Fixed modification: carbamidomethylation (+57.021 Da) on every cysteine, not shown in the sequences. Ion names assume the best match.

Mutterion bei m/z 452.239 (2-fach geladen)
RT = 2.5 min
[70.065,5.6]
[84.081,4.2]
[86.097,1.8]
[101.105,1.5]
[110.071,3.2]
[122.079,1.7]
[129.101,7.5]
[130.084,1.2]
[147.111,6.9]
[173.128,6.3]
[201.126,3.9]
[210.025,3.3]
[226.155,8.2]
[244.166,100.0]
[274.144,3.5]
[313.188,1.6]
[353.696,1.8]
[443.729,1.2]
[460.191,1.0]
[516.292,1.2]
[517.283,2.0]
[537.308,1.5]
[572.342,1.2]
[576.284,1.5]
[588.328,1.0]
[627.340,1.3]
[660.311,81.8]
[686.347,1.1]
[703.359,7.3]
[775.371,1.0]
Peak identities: y(2) (244.166), b(6) (660.311), y(2)-H2O (226.155), y(1)-H2O (129.101), y(6) (703.359), y(1) (147.111), a(2) (173.128), imm P (70.065), imm K-NH3 (84.081), b(2) (201.126), imm L/I (86.097), y(1)-NH3 (130.084), prec-NH3++ (443.729)
Best hit: SIGMRDPK
Reliability: 0.85
Explained intensity: 89% | Backbone bonds with an ion: 3 of 7 | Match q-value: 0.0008

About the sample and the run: The peptides come from proteins digested with trypsin. MS/MS fragmentation: CID.